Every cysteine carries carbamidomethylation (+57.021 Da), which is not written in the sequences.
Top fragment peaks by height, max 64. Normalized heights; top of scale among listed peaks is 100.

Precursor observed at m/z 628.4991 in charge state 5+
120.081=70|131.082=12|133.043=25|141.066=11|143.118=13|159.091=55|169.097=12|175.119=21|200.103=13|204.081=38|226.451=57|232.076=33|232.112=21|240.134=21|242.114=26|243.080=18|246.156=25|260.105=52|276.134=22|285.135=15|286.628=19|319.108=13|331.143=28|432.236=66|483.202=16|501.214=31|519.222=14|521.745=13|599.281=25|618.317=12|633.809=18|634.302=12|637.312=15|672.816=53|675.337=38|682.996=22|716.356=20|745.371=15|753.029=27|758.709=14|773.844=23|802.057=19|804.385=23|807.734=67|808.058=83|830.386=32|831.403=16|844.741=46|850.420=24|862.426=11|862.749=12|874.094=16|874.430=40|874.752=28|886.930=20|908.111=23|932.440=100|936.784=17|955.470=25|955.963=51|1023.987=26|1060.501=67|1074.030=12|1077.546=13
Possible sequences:
#1 VCASTAQFQVHHILSDFHQGAEGWWAR, confident, 99%
Modified residues: only the fixed ones | Error: -2.8 ppm | Bonds covered: 21 of 26 | Species: Homo sapiens | Observed mass: 3137.459 Da
Explained peaks:
120.081=70 "F immonium"|131.082=12 "none"|133.043=25 "C(cam) immonium"|141.066=11 "none"|143.118=13 "none"|159.091=55 "W immonium"|169.097=12 "none"|175.119=21 "y1"|200.103=13 "internal-AQ"|204.081=38 "internal-CA-28"|226.451=57 "none"|232.076=33 "internal-CA"|232.112=21 "a2"|240.134=21 "none"|242.114=26 "none"|243.080=18 "none"|246.156=25 "y2"|260.105=52 "b2"|276.134=22 "internal-QF"|285.135=15 "internal-FH"|286.628=19 "none"|319.108=13 "internal-CAS"|331.143=28 "b3"|432.236=66 "y3"|483.202=16 "none"|501.214=31 "b5-18"|519.222=14 "b5"|521.745=13 "y9-18^2+"|599.281=25 "y10^2+"|618.317=12 "y4"|633.809=18 "none"|634.302=12 "none"|637.312=15 "y16^3+"|672.816=53 "y11^2+"|675.337=38 "y5"|682.996=22 "y17^3+"|716.356=20 "none"|745.371=15 "none"|753.029=27 "none"|758.709=14 "y19^3+"|773.844=23 "y13^2+"|802.057=19 "none"|804.385=23 "y6"|807.734=67 "y20^3+"|808.058=83 "none"|830.386=32 "y14^2+"|831.403=16 "b15-18^2+"|844.741=46 "none"|850.420=24 "y21^3+"|862.426=11 "none"|862.749=12 "none"|874.094=16 "y22^3+"|874.430=40 "y22^3+ iso1"|874.752=28 "none"|886.930=20 "y15^2+"|908.111=23 "none"|932.440=100 "y8"|936.784=17 "y24^3+"|955.470=25 "y16^2+"|955.963=51 "none"|1023.987=26 "y17^2+"|1060.501=67 "y9"|1074.030=12 "none"|1077.546=13 "none"

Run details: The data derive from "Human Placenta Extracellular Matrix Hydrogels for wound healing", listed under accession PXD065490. Sampled organism(s): Homo sapiens. The sample: material: decellularized placental extracellular matrix. Digested with trypsin. The data come from Orbitrap Exploris 480.